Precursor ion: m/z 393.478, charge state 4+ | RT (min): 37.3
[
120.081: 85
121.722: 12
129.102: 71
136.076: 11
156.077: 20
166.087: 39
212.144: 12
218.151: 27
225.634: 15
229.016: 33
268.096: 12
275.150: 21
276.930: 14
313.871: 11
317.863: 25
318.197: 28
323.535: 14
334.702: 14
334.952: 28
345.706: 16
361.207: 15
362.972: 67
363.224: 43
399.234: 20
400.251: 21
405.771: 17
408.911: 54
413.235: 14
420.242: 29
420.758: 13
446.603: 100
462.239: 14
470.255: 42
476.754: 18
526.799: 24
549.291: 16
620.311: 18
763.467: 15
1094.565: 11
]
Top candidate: KDRQSPINIVTTKA, probability 0.90
Modifications: none
Intensity explained: 13%
Backbone bonds with an ion: 5 of 13
Protein match: Carbonic anhydrase 4 (CA4, P22748)
Protein positions: 48-61
Species: Homo sapiens
Neutral mass: 1569.883 Da
Order not shown by the fragments: K1-I7, K13-A14
Explained peaks:
[
120.081: 85 [?]
121.722: 12 [?]
129.102: 71 [?]
136.076: 11 [?]
156.077: 20 [?]
166.087: 39 [?]
212.144: 12 [?]
218.151: 27 [y2]
225.634: 15 [?]
229.016: 33 [?]
268.096: 12 [?]
275.150: 21 [?]
276.930: 14 [?]
313.871: 11 [?]
317.863: 25 [?]
318.197: 28 [?]
323.535: 14 [?]
334.702: 14 [?]
334.952: 28 [?]
345.706: 16 [?]
361.207: 15 [?]
362.972: 67 [?]
363.224: 43 [?]
399.234: 20 [?]
400.251: 21 [?]
405.771: 17 [?]
408.911: 54 [?]
413.235: 14 [b7 2+]
420.242: 29 [y4]
420.758: 13 [?]
446.603: 100 [?]
462.239: 14 [?]
470.255: 42 [b8 2+]
476.754: 18 [?]
526.799: 24 [b9 2+]
549.291: 16 [?]
620.311: 18 [?]
763.467: 15 [?]
1094.565: 11 [?]
]

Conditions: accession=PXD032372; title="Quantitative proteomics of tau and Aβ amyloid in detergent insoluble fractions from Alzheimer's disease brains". The sample was sourced from Homo sapiens. Recorded for this sample: material: frontal cortex; clinical group: Alzheimer's disease. The digest was prepared with Lys-N. Fragmentation: HCD; instrument: Orbitrap Eclipse.